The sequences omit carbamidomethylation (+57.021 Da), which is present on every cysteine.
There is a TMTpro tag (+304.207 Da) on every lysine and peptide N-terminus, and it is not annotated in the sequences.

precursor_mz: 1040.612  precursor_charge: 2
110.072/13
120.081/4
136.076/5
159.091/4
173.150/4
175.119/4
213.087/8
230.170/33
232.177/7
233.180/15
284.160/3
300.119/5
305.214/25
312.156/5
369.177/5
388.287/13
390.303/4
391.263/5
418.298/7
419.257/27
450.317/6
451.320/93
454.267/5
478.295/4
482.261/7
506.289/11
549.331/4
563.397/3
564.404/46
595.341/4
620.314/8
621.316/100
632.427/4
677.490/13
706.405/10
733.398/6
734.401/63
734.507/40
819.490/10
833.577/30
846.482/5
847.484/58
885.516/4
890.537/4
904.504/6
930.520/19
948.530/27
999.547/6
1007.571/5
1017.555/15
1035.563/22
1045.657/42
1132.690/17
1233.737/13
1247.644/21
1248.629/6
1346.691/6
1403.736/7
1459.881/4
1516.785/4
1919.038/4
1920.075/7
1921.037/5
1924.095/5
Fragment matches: 621.32 b3 | 451.32 y1 | 734.40 b4 | 847.48 b5 | 564.40 y2 | 1045.66 y7 | 734.51 y4 | 833.58 y5 | 419.26 b1 | 948.53 b6 | 305.21 cleaved tag | 1035.56 b7 | 1247.64 b9 | 930.52 b6-18 | 1132.69 y8 | 1017.56 b7-18 | 1233.74 y9 | 677.49 y3 | 506.29 b2 | 706.41 a4 | 819.49 a5 | 213.09 PD internal | 1403.74 b11 | 482.26 PDVGL internal | 391.26 a1 | 369.18 PDVG internal | 300.12 SPD internal | 1007.57 a7 | 312.16 PDV internal | 478.30 a2 | 595.34 PDVGLL internal
Leading candidate: NSDLLTSPDVGLLK
Estimated probability: 99%
Other possibilities: none found
Modifications: only the fixed ones | Formula: C80[13C]14H160N18[15N]4O29 | Explained intensity: 78% | Backbone bonds with an ion: 12 of 13 | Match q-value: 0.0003 | Protein: Transcription factor Jun (JUN, P05412) | Protein's organism: Homo sapiens | Measured neutral mass: 2079.209 Da | Stretches of unproven order: P8-D9

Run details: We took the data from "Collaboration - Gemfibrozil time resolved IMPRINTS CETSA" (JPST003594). Taxonomy: Homo sapiens. PC3 cells treated with gemfibrozil or DMSO, heat-challenged at several temperatures, soluble proteins digested, TMT16 labelled and pooled per temperature, fractionated offline, analysed on a Q Exactive. Sample conditions: strain: PC3; fraction: 12. Cleaved with trypsin. These are HCD spectra acquired on Q Exactive.